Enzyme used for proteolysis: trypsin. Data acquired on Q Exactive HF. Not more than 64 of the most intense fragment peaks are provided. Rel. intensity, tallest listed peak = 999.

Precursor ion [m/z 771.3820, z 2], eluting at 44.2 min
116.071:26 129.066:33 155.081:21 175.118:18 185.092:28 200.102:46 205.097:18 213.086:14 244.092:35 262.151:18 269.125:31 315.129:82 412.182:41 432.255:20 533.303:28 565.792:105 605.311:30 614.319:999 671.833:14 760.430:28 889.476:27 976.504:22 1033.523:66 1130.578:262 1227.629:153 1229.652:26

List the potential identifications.
- AGADPPGSENLTGLSR	0.99

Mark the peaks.
614.319 y12++, 1130.578 y11, 1227.629 y12, 565.792 y11++, 315.129 b4, 1033.523 y10, 200.102 b3, 412.182 b5, 244.092 int(EN), 129.066 b2, 605.311 y12-H2O++, 533.303 y5, 185.092 int(DP-CO), 760.430 y7, 889.476 y8, 976.504 y9, 155.081 int(PG), 432.255 y4, 262.151 y2, 175.118 y1, 213.086 int(DP), 671.833 y13++

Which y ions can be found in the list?
y1, y2, y4, y5, y7, y8, y9, y10, y11, y12 and y13.